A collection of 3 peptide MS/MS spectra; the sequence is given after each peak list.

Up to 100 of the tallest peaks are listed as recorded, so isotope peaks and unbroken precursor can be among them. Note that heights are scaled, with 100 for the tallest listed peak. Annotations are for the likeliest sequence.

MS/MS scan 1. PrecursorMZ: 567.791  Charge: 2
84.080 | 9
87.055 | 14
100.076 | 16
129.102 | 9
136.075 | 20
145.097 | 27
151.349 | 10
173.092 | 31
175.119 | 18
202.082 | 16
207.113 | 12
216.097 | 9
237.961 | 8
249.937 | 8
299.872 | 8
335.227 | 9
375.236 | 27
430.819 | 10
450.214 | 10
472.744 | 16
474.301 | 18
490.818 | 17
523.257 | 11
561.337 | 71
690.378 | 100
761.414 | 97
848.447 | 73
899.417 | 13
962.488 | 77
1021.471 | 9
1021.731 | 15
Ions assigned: 87.06 (imm N), 145.10 (a(2)), 173.09 (b(2)), 175.12 (y(1)), 202.08 (int(NS)), 216.10 (int(TN)), 375.24 (y(3)), 472.74 (y(9)-H2O++), 474.30 (y(4)), 561.34 (y(5)), 690.38 (y(6)), 761.41 (y(7)), 848.45 (y(8)), 962.49 (y(9))
Candidate sequences:
#1 ATNSAESVSIR (near certain, 99%)
Species: Treponema denticola; Order not shown by the fragments: A1-T2, S9-I10

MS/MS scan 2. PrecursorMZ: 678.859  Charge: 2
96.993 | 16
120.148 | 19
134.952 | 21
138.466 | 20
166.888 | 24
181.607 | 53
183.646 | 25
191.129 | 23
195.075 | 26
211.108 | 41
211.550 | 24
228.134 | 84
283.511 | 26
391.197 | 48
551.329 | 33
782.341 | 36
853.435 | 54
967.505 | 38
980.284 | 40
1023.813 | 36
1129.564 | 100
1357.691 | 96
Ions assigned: 211.11 (b(2)-NH3), 228.13 (b(2)), 391.20 (b(3)), 551.33 (y(5)), 853.44 (y(8))
Candidate sequences:
#1 VQYLNGMPHAVK (very likely, 90%)
Species: Treponema denticola; Order not shown by the fragments: V1-Q2, N5-M7, P8-K12

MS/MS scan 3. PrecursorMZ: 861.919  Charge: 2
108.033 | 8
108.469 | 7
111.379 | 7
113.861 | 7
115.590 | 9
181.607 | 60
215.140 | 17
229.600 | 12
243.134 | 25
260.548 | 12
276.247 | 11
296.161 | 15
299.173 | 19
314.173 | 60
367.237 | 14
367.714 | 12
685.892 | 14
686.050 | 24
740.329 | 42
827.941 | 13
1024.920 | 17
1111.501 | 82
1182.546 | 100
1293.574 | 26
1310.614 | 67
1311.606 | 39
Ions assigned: 215.14 (a(2)), 243.13 (b(2)), 296.16 (b(3)-H2O), 299.17 (int(AVQ)), 314.17 (b(3)), 740.33 (y(6)), 1111.50 (y(10)), 1182.55 (y(11)), 1293.57 (y(12)-NH3), 1310.61 (y(12))
Candidate sequences:
#1 ELAVQASNGIYSAEDR (very likely, 90%)
Species: Treponema denticola; Order not shown by the fragments: E1-L2, S7-I10, Y11-R16

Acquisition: The peptides result from digestion with trypsin. Tandem mass spectra were obtained on LTQ Orbitrap. Processing: isotope clusters collapsed and converted to charge 1; other peaks left as measured.